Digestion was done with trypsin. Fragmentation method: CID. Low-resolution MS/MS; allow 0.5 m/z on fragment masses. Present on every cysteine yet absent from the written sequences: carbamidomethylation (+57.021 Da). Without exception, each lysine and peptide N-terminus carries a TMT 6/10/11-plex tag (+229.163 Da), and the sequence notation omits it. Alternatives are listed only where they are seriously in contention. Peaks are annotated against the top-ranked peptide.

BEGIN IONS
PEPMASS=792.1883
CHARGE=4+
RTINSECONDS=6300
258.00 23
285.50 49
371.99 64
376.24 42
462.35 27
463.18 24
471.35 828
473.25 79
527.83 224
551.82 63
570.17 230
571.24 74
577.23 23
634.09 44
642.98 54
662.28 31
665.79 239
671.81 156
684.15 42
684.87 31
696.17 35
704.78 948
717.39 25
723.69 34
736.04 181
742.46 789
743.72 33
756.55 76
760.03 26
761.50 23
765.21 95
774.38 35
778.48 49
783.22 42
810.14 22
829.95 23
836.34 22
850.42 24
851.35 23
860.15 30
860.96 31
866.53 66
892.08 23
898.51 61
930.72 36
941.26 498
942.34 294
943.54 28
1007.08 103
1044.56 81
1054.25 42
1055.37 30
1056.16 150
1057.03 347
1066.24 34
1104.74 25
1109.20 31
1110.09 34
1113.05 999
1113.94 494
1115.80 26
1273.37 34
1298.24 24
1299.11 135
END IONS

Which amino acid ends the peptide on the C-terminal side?
The residue is lysine (K).

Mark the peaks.
b16(2+)	1113.05
y6(2+)	471.35
y6	941.26
b15(2+)	1057.03
y6+i	942.34
y3	570.17
y7(2+)	527.83
y17(2+)	1056.16
b19(2+)	1299.11
b14(2+)	1007.08
y2	473.25
y3+i	571.24
y1	376.24
y4	684.15

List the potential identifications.
- EKIEPIDVEEGDSIVLPCNPPK (confident)

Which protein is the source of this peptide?
Neural cell adhesion molecule L1-like protein (Chl1, P70232), residues 136 to 157.